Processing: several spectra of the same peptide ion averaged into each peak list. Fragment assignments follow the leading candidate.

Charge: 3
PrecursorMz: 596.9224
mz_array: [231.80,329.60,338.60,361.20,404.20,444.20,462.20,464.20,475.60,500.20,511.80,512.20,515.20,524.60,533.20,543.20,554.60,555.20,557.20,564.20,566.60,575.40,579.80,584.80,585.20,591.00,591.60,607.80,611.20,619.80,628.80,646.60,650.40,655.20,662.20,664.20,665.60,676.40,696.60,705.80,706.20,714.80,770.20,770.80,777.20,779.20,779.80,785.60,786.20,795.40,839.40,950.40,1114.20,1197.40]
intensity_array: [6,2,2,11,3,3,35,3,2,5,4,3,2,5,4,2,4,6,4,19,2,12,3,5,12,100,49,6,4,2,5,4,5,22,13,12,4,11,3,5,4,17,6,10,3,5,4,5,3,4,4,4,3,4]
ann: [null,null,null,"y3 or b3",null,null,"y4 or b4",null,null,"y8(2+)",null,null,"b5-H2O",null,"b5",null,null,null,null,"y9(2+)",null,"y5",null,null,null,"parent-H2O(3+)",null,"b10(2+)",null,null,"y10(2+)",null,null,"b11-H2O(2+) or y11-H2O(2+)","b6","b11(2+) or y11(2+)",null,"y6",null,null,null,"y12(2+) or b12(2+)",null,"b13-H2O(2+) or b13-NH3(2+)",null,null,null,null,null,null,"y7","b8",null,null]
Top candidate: AEC(+57.02)TAEQC(+57.02)YTLTEGR
Posterior probability: 0.99
Modifications: carbamidomethylation on C3 and carbamidomethylation on C8
Monoisotopic mass: 1787.7454 Da
Intensity explained: 61%
Backbone bonds with an ion: 6 of 14
Stretches of unproven order: A1-A5, L11-R15

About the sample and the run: Derived from Danio rerio. Acquired with CID fragmentation. Fragments were measured at unit resolution, so match them within 0.5 m/z.